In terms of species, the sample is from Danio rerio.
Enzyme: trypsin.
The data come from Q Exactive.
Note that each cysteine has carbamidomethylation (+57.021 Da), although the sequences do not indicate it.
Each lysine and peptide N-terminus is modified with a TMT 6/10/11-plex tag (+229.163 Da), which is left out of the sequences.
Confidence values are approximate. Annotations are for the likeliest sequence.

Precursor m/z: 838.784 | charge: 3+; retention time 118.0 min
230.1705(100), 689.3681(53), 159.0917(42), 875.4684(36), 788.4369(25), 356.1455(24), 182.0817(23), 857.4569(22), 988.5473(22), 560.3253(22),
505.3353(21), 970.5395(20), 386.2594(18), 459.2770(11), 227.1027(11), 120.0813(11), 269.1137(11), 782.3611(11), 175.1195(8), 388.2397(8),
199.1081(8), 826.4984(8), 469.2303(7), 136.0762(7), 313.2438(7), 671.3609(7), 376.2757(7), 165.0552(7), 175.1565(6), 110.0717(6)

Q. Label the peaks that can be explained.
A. 120.08 is F immonium, 136.08 is Y immonium, 159.09 is W immonium, 182.08 is y1, 199.11 is int PE-CO, 227.10 is int PE, 230.17 is cleaved tag, 269.11 is y2, 356.15 is int PEE, 388.24 is b2, 459.28 is b3, 469.23 is int PEEL, 505.34 is int FK, 560.33 is b4, 671.36 is b5-H2O, 689.37 is b5, 788.44 is b6, 857.46 is b7-H2O, 875.47 is b7, 970.54 is b8-H2O, 988.55 is b8

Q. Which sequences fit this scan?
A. {"SAATEVSLWFKPEELVSY": "99%"}

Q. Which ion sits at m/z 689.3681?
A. Assignment for m/z 689.3681: b5, i.e. the first 5 residues (SAATE), charge 1+.